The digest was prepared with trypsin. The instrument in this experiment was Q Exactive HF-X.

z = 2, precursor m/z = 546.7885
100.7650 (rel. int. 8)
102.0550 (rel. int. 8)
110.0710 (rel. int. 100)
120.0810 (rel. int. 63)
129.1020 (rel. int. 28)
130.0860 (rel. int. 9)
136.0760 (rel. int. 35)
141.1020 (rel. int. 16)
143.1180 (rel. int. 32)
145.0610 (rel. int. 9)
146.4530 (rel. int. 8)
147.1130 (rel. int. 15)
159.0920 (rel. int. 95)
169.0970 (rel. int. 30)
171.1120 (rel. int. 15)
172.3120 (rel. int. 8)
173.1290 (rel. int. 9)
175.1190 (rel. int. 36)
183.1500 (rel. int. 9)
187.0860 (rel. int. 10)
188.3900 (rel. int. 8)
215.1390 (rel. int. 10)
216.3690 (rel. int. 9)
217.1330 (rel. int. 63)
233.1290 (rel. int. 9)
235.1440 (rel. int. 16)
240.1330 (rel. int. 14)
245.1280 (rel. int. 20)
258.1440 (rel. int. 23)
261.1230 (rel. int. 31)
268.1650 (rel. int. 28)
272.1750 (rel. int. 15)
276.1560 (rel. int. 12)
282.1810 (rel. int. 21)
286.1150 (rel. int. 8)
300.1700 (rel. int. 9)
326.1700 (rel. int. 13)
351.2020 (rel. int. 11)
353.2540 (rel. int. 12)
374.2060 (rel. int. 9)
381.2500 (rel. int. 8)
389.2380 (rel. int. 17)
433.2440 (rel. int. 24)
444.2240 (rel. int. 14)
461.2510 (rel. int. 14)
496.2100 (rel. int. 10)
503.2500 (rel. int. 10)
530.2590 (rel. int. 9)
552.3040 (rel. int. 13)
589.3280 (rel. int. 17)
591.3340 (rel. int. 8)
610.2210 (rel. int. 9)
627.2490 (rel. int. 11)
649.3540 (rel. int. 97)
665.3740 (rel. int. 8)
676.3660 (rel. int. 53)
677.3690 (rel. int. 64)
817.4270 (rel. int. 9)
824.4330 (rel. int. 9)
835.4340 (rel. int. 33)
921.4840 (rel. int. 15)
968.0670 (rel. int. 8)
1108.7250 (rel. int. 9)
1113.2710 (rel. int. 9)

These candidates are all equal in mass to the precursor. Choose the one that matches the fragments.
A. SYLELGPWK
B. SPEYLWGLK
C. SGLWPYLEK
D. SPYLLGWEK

The peptide is SGLWPYLEK (C).

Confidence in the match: firm
Labelled peaks:
147.1130 → y1 +K
276.1560 → y2 +E
389.2380 → y3 +L
552.3040 → y4 +Y
649.3540 → y5 +P
835.4340 → y6 +W
145.0610 → b2 +SG
258.1440 → b3 +L
444.2240 → b4 +W
817.4270 → b7 +PYL
129.1020 → y1-H2O
130.0860 → y1-NH3
240.1330 → b3-H2O
374.2060 → int. PYL
503.2500 → int. PYLE
102.0550 → immonium E
136.0760 → immonium Y
159.0920 → immonium W